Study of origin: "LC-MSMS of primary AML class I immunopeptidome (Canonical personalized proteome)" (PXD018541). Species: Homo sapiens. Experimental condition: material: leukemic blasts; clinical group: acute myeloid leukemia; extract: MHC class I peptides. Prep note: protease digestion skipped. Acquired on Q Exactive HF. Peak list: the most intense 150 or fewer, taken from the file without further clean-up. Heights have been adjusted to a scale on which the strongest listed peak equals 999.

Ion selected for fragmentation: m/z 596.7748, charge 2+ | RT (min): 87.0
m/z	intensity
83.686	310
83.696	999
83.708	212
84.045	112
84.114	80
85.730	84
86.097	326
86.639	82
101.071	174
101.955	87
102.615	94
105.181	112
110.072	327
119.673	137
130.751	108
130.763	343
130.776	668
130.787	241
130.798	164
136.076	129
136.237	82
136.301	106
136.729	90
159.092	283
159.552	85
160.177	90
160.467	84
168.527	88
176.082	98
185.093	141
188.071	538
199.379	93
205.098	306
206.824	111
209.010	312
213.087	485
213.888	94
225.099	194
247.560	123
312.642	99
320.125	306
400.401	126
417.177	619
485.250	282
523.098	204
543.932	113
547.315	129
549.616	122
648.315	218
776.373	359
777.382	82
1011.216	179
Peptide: HSFLYQPDW (prob. 0.99)
Modified residues: none | Molecular formula: C58H73N13O15 | Monoisotopic mass: 1191.5349 Da | Precursor mass error: +0.1 ppm | Bonds covered: 6 of 8 | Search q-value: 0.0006 | Protein: Squalene synthase (FDFT1, P37268) | Location: 101-109
Matched peaks:
  205.098 y1
  320.125 y2
  417.177 y3
  225.099 b2
  485.250 b4
  648.315 b5
  776.373 b6
  84.045 Q-NH3 immonium
  86.097 L/I immonium
  101.071 Q immonium
  110.072 H immonium
  136.076 Y immonium
  159.092 W immonium
  777.382 b6 isotope